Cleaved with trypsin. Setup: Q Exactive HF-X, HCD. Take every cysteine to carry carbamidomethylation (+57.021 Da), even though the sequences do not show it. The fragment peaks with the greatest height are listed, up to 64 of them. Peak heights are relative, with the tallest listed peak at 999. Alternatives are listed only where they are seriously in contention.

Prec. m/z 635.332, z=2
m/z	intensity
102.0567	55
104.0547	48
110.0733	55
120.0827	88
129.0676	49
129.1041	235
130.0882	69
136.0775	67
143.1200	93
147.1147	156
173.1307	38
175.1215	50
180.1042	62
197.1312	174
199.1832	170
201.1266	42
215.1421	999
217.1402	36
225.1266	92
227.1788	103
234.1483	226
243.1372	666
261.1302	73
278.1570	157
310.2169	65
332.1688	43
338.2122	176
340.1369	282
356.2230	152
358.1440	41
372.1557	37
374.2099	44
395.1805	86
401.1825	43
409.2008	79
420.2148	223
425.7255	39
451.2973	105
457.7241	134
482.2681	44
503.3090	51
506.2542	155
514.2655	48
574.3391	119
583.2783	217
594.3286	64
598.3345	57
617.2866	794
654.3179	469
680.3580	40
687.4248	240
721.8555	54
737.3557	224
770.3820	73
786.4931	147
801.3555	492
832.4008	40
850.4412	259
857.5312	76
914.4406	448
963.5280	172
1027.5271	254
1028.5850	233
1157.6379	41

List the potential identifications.
EIILM(+15.99)AYGESK - 99%

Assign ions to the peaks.
147.1147 y1; 234.1483 y2; 420.2148 y4; 583.2783 y5; 654.3179 y6; 801.3555 y7; 401.1825 y7^2; 914.4406 y8; 457.7241 y8^2; 1027.5271 y9; 514.2655 y9^2; 243.1372 b2; 356.2230 b3; 850.4412 b7; 129.1041 y1-H2O; 130.0882 y1-NH3; 737.3557 y7-CH4SO; 425.7255 y8-CH4SO^2; 963.5280 y9-CH4SO; 482.2681 y9-CH4SO^2; 225.1266 b2-H2O; 338.2122 b3-H2O; 451.2973 b4-H2O; 598.3345 b5-H2O; 102.0567 a1; 215.1421 a2; 199.1832 int II-CO; 227.1788 int II; 261.1302 int LM(+15.99); 332.1688 int LM(+15.99)A; 104.0547 immonium M; 136.0775 immonium Y

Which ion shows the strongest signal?
The ion observed at m/z 215.1421 is a2. It represents the first 2 residues (EI), charge 1+, minus CO.

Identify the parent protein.
Glucosamine-6-phosphate deaminase (nagB, A0AAW9K6A6, Carnobacterium maltaromaticum), residues 183 to 193.

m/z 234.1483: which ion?
m/z 234.1483 is assigned as y2, that is, the last 2 residues (SK), charge 1+.